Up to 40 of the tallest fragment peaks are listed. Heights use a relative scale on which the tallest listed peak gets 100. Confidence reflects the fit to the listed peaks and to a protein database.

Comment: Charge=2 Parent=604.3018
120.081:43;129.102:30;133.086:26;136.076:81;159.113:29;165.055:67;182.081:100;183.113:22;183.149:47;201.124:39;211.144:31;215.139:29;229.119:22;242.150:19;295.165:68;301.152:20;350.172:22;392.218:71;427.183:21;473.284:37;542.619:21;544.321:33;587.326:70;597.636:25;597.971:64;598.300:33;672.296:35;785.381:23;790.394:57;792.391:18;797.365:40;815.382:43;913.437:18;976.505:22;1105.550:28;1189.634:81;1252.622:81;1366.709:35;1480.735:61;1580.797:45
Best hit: SVNENQLQLY (near certain, 99%)
Modified residues: none | Monoisotopic mass: 1206.5881 Da | Share of listed intensity explained: 23% | Bonds covered: 5 of 9 | Observed mass: 1206.589 Da | Order not shown by the fragments: S1-N3, E4-Q6
Peak assignments: 136.076 is immonium Y, 159.113 is a2, 182.081 is y1, 295.165 is y2, 301.152 is b3, 672.296 is b6, 785.381 is b7, 913.437 is b8

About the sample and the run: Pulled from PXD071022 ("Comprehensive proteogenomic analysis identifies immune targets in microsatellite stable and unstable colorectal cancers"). Species of origin: Homo sapiens. Recorded for this sample: material: primary tumor tissue (colon); clinical group: colorectal adenocarcinoma; extract: HLA class I peptides (W6/32 immunoprecipitation). The spectra come from peptides that were not subjected to protease digestion. MS used: Orbitrap Ascend.